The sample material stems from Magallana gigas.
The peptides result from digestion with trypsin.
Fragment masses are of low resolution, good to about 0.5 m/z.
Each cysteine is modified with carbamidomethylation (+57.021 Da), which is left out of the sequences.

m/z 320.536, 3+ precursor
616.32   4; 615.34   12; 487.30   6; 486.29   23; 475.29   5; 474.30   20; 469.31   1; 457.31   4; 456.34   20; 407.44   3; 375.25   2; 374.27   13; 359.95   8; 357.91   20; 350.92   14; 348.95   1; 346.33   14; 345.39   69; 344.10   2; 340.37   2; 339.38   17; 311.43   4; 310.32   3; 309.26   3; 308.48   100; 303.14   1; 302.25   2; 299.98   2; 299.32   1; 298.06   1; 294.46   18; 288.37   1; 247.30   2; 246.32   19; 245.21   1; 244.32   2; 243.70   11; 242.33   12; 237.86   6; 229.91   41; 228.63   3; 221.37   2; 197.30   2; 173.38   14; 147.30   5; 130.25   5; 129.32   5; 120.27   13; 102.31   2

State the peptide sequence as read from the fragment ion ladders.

Neutral precursor mass: 958.586 Da, from m/z 320.536 at charge 3+.

From the C-terminus, the y series, with water plus one proton (19.018) as its origin:
y1 147.30: +128.28 = K/Q
y2 246.32: +99.02 = V
y3 345.39: +99.07 = V
y4 474.30: +128.91 = E
From the last y ion to the intact peptide (MH+): 485.29 = a stretch of undetermined residues

b ions in order from the N-terminus, measured from a proton (1.007):
b2 242.33: +241.32 = possibly K/Q + L/I
b3 339.38: +97.05 = P
b4 486.29: +146.91 = F
b5 615.34: +129.05 = E
From the end of the b ladder to the whole peptide (MH+, less water): 326.24 = a gap consistent with Y + Y

What the steps support is [241.32]PFEVV(K/Q); they leave the rest open.

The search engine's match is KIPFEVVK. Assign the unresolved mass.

Gap 241.32 -> KI (241.179)
Whole peptide: calculated 958.585 Da, measured 958.586.

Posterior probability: 99%
Fragment assignments: 120.27: F immonium | 129.32: y1-H2O | 130.25: y1-NH3 | 147.30: y1 | 173.38: y3²⁺ | 237.86: y4²⁺ | 242.33: b2 | 243.70: b4²⁺ | 246.32: y2 | 308.48: b5²⁺ | 339.38: b3 | 345.39: y3 | 350.92: y6-H2O²⁺ | 357.91: b6²⁺ | 359.95: y6²⁺ | 474.30: y4 | 475.29: y4 iso1 | 486.29: b4 | 487.30: b4 iso1 | 615.34: b5 | 616.32: b5 iso1